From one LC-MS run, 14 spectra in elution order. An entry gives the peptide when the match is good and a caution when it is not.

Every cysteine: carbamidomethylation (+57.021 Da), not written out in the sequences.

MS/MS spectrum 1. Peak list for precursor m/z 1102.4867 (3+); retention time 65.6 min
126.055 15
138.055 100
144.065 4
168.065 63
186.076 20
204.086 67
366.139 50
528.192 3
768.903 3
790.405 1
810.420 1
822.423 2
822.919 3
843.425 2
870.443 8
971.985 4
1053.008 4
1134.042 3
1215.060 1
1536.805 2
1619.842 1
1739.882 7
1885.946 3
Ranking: no peptide assigned

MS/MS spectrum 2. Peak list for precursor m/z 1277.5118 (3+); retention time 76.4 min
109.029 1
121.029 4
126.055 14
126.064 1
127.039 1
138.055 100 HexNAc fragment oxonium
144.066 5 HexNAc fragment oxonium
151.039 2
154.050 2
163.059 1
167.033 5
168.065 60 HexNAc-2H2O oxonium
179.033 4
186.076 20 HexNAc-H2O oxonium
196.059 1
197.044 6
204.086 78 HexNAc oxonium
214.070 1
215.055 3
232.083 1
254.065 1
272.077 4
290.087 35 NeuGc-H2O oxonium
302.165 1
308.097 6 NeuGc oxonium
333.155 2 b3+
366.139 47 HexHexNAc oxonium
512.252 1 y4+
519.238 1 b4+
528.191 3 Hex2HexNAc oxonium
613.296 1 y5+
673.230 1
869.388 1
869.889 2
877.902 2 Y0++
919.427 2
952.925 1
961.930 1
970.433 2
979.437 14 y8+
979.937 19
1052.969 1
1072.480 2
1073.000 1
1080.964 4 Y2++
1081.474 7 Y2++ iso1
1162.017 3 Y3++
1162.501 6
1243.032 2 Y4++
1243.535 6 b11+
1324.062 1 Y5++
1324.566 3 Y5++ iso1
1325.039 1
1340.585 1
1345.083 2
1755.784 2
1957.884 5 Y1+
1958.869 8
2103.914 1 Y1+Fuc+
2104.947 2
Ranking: {"GFQWVTGDN(+2075.73)HTSYSR": "high, 90%"}

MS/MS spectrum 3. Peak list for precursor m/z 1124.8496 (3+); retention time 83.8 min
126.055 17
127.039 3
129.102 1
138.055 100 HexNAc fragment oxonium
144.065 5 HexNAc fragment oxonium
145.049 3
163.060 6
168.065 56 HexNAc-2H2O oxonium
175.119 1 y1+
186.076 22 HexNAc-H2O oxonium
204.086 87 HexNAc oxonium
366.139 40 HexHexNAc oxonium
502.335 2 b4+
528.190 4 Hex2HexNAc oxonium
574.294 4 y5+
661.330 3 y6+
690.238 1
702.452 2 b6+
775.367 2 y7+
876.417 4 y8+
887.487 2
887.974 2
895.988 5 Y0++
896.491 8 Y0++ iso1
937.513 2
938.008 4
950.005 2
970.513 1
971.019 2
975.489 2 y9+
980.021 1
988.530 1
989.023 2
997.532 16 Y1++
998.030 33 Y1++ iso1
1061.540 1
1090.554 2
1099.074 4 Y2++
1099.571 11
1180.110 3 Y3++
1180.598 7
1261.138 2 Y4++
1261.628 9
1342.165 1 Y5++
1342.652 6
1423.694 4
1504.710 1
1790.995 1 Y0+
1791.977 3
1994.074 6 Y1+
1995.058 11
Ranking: {"KLFLSIN(+1581.56)VTNSPSSQR": "high, 90%"}

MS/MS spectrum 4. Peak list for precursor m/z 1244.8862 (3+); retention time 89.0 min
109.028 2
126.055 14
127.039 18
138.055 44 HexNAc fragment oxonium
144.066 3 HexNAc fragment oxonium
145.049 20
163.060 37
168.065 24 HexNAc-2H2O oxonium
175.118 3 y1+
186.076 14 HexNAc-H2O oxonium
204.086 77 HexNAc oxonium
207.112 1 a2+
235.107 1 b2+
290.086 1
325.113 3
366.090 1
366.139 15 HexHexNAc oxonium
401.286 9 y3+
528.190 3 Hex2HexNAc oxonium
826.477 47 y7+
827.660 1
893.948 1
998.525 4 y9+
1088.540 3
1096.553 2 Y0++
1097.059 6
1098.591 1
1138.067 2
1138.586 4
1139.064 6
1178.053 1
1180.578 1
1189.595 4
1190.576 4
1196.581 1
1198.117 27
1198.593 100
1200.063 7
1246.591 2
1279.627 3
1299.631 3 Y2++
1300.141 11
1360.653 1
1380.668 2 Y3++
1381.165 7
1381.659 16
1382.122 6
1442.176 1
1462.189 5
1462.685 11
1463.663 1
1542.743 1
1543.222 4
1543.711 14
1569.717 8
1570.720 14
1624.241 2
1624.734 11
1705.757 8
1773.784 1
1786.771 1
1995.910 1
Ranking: {"AYVFERN(+1540.53)QSVGDPNVDLIR": "high, 90%"}

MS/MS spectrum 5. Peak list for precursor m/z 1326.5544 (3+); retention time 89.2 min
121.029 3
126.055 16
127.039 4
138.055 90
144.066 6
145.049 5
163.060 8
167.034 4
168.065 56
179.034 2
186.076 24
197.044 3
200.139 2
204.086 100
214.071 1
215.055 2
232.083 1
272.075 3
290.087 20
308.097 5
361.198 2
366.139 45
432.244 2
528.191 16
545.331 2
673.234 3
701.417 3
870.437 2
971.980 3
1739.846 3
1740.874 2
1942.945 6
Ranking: none found

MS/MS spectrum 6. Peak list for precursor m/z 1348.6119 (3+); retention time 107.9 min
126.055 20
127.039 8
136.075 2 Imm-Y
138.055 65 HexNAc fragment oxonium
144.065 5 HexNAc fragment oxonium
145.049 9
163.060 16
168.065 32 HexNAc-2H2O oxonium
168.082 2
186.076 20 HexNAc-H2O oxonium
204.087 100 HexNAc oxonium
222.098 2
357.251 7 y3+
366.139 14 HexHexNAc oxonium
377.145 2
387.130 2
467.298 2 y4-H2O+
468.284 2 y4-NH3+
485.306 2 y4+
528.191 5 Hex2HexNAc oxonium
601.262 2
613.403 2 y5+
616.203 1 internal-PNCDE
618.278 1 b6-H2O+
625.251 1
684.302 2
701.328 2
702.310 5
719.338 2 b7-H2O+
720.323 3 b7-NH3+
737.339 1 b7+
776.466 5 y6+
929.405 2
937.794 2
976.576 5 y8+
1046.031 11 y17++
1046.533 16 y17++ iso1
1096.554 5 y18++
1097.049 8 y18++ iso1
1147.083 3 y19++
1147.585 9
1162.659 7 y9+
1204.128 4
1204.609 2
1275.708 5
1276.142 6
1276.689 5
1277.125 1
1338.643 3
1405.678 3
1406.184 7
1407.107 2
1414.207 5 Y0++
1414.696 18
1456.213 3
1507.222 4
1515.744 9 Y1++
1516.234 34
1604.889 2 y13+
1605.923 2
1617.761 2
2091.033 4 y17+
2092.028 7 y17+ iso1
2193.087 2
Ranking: {"YN(+1216.42)GSLTTPNCDETVIWTVYKQPIK": "high, 90%"}

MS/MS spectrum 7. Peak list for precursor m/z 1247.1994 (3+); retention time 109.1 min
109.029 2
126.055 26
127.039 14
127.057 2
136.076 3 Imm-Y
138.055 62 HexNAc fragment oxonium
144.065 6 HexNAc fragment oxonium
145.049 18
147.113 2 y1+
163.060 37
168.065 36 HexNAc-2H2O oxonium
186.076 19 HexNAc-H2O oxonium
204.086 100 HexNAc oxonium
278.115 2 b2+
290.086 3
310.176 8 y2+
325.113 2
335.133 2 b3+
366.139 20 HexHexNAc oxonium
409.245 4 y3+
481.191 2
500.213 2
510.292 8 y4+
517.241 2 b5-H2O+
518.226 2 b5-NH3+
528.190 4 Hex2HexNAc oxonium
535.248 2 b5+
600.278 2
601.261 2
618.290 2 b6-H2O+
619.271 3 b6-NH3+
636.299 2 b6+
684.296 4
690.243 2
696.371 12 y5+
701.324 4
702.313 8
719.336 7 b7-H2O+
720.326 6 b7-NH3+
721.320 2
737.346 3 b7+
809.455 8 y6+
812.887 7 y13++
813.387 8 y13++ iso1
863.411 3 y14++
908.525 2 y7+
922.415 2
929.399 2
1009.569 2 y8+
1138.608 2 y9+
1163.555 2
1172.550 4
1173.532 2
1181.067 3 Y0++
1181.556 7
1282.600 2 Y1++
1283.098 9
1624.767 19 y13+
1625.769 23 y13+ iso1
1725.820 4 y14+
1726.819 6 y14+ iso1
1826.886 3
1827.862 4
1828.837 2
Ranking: {"YN(+1378.48)GSLTTPNCDETVIWTVYK": "high, 90%"}

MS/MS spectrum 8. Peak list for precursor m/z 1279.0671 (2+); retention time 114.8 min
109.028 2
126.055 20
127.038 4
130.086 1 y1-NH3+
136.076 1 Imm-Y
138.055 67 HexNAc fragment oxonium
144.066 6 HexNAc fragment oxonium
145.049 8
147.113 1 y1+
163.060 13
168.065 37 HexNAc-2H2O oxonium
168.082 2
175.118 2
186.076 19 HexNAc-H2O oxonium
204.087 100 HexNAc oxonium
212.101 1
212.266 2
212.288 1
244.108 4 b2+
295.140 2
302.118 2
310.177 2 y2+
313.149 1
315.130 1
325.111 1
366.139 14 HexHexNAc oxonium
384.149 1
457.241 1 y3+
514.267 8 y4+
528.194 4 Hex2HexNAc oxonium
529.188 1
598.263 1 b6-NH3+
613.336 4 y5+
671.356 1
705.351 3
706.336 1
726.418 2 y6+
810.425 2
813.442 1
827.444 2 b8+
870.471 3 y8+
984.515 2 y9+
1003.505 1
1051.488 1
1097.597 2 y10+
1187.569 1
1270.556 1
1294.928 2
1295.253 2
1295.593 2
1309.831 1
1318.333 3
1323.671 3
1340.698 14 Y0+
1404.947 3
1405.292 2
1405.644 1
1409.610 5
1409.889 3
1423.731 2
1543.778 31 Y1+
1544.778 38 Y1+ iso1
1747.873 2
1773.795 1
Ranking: {"GWLN(+1216.42)GSLVGFYK": "high, 90%"}

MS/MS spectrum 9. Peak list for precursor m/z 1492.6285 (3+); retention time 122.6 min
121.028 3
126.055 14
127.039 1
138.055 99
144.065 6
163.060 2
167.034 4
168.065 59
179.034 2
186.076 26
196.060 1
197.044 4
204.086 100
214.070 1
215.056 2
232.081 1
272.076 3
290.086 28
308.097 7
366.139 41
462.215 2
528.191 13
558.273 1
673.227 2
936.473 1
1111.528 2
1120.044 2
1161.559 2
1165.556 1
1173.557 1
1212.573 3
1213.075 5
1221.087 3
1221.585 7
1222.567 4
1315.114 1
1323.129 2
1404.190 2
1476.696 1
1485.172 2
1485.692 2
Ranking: none found

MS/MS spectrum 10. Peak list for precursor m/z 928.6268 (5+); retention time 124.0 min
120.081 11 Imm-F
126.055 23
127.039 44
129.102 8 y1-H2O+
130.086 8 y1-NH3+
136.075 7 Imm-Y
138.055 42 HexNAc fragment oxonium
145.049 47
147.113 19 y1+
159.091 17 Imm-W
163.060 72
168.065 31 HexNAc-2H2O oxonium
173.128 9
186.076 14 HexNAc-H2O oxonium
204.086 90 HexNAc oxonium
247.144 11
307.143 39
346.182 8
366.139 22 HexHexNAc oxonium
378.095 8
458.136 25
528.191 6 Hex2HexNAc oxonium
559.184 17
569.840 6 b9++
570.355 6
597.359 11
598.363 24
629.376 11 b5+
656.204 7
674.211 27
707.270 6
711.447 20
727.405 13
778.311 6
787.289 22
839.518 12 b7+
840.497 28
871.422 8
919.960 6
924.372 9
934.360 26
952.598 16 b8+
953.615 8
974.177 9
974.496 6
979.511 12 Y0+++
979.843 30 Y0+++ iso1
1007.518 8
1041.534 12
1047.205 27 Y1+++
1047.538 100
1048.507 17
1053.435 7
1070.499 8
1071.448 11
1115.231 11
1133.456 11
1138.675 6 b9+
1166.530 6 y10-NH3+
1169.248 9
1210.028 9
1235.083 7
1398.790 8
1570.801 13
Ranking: {"RPYIVPILWLN(+1702.58)ETGTIGDEKAEM(+15.99)FK": "high, 90%"}

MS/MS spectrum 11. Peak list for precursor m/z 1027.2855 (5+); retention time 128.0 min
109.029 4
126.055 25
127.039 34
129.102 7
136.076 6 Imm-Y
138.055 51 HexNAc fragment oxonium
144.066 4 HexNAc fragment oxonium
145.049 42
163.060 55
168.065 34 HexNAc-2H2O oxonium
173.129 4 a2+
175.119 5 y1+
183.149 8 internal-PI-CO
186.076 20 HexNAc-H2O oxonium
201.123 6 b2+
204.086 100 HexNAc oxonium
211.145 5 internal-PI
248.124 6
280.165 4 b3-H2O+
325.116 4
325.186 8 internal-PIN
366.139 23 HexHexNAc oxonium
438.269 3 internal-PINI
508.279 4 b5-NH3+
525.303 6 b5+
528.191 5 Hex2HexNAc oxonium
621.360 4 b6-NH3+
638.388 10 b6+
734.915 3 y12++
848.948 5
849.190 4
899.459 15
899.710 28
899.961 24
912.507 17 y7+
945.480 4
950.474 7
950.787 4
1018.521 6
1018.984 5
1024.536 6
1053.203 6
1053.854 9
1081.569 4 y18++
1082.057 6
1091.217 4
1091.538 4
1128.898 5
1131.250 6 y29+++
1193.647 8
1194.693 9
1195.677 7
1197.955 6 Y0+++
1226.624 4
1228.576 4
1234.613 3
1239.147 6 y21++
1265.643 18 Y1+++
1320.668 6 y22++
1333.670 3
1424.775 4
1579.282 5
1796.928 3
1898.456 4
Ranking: {"LSPINISLNYSLDDSTFKDSLEVKPILNHYR with an N-glycan of composition HexNAc2Hex7 (+1540.529 Da); the site is not settled": "high, 90%"}

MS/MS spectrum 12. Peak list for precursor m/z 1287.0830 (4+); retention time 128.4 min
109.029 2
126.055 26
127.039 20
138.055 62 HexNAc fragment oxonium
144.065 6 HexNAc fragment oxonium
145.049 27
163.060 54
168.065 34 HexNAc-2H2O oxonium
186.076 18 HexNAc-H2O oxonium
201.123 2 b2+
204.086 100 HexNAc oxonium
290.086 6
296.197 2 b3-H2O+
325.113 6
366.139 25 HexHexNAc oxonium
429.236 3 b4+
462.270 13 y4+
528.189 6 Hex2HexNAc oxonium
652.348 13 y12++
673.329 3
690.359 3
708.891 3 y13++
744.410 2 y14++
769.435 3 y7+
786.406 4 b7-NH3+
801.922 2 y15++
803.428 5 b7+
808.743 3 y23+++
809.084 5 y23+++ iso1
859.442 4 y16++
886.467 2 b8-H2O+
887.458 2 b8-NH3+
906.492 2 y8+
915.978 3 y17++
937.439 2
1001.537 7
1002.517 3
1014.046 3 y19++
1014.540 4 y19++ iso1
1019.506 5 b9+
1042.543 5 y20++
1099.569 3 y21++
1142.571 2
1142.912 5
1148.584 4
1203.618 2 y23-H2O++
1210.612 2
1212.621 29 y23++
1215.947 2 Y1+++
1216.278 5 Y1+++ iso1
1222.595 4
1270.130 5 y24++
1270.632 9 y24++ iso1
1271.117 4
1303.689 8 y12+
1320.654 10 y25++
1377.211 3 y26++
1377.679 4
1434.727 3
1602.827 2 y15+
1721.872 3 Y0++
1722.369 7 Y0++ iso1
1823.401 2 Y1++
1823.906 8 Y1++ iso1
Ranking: {"VTLDFNLTDPENGPVLDDALPNSVHGHIPFAK, glycosylated (about 1703 Da of glycan, composition uncertain)": "high, 90%"}

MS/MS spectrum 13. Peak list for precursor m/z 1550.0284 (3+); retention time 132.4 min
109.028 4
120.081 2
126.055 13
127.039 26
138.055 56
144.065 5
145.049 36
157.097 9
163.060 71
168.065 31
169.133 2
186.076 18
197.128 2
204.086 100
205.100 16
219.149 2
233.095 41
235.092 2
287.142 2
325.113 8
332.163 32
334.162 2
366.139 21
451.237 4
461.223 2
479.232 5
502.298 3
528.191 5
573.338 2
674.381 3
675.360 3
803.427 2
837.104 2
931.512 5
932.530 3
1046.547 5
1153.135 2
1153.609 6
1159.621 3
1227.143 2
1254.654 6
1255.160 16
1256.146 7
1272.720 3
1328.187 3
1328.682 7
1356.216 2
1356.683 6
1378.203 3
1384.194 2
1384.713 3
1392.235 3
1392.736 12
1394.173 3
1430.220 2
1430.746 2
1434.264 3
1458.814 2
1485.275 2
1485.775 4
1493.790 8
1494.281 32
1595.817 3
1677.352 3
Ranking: no peptide assigned

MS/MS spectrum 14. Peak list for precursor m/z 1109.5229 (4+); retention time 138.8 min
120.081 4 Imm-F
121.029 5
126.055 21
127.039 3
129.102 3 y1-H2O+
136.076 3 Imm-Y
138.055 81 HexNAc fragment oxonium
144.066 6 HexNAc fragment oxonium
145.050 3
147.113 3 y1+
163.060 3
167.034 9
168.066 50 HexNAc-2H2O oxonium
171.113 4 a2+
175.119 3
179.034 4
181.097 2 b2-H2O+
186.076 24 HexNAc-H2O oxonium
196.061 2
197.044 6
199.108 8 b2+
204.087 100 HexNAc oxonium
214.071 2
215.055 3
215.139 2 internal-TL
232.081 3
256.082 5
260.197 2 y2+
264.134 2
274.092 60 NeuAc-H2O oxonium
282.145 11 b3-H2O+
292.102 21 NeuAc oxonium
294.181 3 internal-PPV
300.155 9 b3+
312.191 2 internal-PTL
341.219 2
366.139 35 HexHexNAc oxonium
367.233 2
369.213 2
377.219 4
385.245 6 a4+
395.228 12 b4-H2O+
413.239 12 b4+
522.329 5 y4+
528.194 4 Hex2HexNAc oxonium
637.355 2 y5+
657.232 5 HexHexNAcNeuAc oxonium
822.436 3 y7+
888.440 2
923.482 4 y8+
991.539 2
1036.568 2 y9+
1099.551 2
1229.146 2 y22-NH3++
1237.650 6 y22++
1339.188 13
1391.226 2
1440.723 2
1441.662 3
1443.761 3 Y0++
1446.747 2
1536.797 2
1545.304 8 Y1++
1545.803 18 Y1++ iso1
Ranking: {"TPTLPPVSFHLGGVWFN(+1548.54)LTGQDYVIK": "high, 90%"}

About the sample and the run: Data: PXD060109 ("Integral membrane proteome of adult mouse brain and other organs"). The sample analysed here came from Mus musculus. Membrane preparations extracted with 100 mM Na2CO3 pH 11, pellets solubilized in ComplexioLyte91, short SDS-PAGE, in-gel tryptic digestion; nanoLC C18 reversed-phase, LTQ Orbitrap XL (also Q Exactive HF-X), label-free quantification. Sample conditions: genotype: wild type; material: lung; extract: integral membrane fraction (carbonate-extracted); time: adult. The protease used was trypsin.